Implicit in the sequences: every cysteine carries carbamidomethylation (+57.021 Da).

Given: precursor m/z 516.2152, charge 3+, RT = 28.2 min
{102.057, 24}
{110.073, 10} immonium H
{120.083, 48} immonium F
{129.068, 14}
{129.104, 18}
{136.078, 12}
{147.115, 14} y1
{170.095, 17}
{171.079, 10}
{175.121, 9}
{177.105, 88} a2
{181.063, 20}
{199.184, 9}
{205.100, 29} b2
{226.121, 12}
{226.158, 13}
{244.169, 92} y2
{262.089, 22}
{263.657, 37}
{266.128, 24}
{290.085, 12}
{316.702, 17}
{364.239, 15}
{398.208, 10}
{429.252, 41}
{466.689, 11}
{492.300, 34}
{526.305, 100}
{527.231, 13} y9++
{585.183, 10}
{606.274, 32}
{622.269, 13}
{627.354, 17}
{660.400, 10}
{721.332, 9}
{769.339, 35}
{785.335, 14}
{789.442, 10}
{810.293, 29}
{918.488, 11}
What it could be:
- GFECPQCGN[+0.9840]HDPK: 0.25

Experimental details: Sample details: material: bacterial cells; medium: meat simulation medium; time: exponential growth phase. The peptides come from proteins digested with trypsin. Mass spectrometer: Q Exactive HF-X. Fragmentation method: HCD.